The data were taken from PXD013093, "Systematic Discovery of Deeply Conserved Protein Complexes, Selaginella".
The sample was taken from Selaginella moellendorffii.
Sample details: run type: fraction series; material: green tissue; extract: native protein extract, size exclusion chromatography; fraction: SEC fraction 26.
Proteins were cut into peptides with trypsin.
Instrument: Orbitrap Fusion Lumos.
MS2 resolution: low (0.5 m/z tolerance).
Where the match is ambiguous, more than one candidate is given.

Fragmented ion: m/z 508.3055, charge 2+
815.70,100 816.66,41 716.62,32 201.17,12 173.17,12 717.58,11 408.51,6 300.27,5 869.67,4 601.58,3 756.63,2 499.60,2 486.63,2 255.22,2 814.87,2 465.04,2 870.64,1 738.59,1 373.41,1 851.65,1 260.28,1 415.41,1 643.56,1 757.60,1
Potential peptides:
* SLVDDILLK (prob. 99%)
Chemical formula: C46H82N10O15
Cleavages seen: 6 of 8
Assigned peaks: a2 = 173.17 | b2 = 201.17 | b3 = 300.27 | y3 = 373.41 | y7^2 = 408.51 | b4 = 415.41 | precursor-18^2 = 499.60 | y5 = 601.58 | y6 = 716.62 | y6 13C = 717.58 | b7-18 = 738.59 | b7 = 756.63 | b7 13C = 757.60 | y7 = 815.70 | y7 13C = 816.66 | b8-18 = 851.65 | b8 = 869.67 | b8 13C = 870.64